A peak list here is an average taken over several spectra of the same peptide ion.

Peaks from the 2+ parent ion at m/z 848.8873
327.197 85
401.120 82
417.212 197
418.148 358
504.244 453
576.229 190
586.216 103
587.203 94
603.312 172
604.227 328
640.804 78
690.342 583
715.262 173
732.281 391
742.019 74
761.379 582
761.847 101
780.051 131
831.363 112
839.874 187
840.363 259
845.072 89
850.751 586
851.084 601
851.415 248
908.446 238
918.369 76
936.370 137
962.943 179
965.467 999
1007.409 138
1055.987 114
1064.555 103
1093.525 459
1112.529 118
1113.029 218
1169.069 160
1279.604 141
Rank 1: SSNEWQGFASVSGQGR, probability 0.99
Modified residues: none | Formula: C71H105N23O26 | Calculated mass: 1695.7601 Da
Peaks accounted for: b4-17 401.120 | y4 417.212 | b4 418.148 | y5 504.244 | a5 576.229 | b5-18 586.216 | b5-17 587.203 | y6 603.312 | b5 604.227 | y7 690.342 | b6-17 715.262 | b6 732.281 | y8 761.379 | y14^2+ 761.847 | prec-18^2+ 839.874 | prec-17^2+ 840.363 | y9 908.446 | b8-18 918.369 | b8 936.370 | y10 965.467 | b9 1007.409 | y11 1093.525 | y12 1279.604

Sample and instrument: Sample from Zea mays. Which fragmentation method? CID.